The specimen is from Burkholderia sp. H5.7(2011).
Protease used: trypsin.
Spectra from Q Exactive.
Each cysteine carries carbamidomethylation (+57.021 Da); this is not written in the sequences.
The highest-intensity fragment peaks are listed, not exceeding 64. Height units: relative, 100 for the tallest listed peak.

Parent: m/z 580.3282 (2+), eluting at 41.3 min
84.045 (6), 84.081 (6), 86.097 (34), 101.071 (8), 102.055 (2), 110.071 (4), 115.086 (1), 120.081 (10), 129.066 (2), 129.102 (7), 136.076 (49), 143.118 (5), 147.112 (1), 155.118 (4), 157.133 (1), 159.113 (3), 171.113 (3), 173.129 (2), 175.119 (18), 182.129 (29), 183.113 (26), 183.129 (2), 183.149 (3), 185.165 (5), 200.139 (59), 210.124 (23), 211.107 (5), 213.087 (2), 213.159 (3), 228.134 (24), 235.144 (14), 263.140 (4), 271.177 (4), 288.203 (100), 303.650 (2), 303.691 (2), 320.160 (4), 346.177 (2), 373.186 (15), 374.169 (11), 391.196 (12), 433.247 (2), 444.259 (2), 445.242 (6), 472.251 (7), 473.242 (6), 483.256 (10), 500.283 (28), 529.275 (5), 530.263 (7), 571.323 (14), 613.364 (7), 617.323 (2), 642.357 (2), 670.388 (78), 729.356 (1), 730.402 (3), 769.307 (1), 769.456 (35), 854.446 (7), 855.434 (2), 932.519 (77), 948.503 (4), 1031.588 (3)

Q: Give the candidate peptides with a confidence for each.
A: QVYVGLPDIR
Probability: 99%
Other candidates: -

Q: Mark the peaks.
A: 84.045 (Imm-Q-NH3), 86.097 (Imm-L/I), 101.071 (a1), 136.076 (Imm-Y), 143.118 (internal-GL-CO), 171.113 (internal-GL), 175.119 (y1), 200.139 (a2), 210.124 (b2-H2O), 211.107 (b2-NH3), 213.087 (internal-PD), 228.134 (b2), 235.144 (internal-VY-CO), 263.140 (internal-VY), 271.177 (y2-NH3), 288.203 (y2), 320.160 (internal-YVG), 373.186 (b3-H2O), 374.169 (b3-NH3), 391.196 (b3), 433.247 (internal-YVGL), 472.251 (b4-H2O), 473.242 (b4-NH3), 483.256 (y4-NH3), 500.283 (y4), 529.275 (b5-H2O), 530.263 (b5-NH3), 571.323 (parent-H2O^2), 613.364 (y5), 642.357 (b6-H2O), 670.388 (y6), 769.456 (y7), 854.446 (b8-H2O), 932.519 (y8), 1031.588 (y9)

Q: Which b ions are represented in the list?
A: b2 and b3.

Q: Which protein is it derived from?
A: ATP-dependent zinc metalloprotease FtsH (ftsH, A0AAQ0FE10, Burkholderia cepacia), residues 318 to 327; it is shared, with other genes numbering 2.

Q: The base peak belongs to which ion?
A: m/z 288.203: y2, the last 2 residues (IR), charge 1+.

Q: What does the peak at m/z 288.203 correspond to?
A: m/z 288.203 is assigned as y2, that is, the last 2 residues (IR), charge 1+.